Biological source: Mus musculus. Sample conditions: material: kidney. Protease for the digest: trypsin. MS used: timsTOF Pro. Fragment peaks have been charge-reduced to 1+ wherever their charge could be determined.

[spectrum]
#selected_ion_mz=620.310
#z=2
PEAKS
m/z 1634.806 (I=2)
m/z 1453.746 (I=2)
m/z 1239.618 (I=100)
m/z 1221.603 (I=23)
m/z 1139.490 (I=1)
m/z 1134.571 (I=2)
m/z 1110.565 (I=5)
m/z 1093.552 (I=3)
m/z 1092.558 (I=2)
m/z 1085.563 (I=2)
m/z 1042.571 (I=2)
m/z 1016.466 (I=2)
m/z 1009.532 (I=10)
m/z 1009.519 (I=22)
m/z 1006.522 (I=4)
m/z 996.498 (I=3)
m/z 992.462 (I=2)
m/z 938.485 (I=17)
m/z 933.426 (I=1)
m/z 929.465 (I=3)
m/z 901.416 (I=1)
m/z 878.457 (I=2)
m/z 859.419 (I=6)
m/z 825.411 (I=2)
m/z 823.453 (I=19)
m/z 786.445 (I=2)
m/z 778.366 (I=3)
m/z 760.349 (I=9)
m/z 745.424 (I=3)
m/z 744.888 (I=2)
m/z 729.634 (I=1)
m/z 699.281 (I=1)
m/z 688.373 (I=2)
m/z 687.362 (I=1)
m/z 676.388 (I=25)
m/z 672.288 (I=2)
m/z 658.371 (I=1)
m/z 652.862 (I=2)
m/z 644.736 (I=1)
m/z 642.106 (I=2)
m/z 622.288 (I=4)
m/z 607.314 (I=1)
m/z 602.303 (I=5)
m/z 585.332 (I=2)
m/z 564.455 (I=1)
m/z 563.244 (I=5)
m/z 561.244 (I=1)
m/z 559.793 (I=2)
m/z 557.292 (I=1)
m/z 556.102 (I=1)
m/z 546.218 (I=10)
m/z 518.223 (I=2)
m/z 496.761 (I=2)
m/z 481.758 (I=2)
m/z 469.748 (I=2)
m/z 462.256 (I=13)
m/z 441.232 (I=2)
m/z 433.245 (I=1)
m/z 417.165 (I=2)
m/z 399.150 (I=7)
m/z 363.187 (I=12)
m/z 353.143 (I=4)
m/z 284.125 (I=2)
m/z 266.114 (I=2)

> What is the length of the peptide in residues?
It contains 10 residues.

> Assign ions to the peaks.
m/z 363.187: y3
m/z 462.256: y4
m/z 676.388: y5
m/z 823.453: y6
m/z 938.485: y7
m/z 469.748: y7^2+
m/z 1009.519: y8
m/z 1110.565: y9
m/z 417.165: b4
m/z 778.366: b6
m/z 992.462: b8
m/z 658.371: y5-18
m/z 1092.558: y9-18
m/z 1093.552: y9-17
m/z 284.125: b3-18
m/z 399.150: b4-18
m/z 546.218: b5-18
m/z 760.349: b6-18
m/z 859.419: b7-18
m/z 1239.618: precursor

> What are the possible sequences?
ETADFK[hydroxyisobutyryl]VDTK, very likely